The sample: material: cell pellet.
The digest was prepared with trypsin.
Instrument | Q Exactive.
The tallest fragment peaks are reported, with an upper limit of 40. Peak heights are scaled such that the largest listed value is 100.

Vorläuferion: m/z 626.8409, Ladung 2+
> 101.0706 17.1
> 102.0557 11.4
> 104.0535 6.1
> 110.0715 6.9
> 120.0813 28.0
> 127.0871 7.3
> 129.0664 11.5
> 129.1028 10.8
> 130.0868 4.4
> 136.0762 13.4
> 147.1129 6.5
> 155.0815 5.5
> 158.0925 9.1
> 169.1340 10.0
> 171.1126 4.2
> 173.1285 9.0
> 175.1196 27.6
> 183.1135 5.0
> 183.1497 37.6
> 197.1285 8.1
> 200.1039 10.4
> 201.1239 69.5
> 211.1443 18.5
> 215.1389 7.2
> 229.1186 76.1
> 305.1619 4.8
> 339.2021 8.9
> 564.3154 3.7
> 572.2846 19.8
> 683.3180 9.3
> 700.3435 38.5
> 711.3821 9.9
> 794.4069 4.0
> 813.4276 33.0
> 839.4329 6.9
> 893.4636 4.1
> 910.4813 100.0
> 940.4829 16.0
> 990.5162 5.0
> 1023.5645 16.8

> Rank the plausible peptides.
GAALTQFLFER
Probability: 95%

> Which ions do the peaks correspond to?
a2 = 101.0706, Imm-E = 102.0557, Imm-F = 120.0813, b2 = 129.0664, y1-NH3 = 158.0925, y1 = 175.1196, b3 = 200.1039, y4 = 564.3154, y5 = 711.3821, y6 = 839.4329, y7 = 940.4829
Apparently also in the isolation window: VEIPLQSYFR, 2+, precursor 626.34. Ions: b2 = 229.1186, y4 = 572.2846, y5 = 700.3435, y6 = 813.4276, y7 = 910.4813, y8 = 1023.5645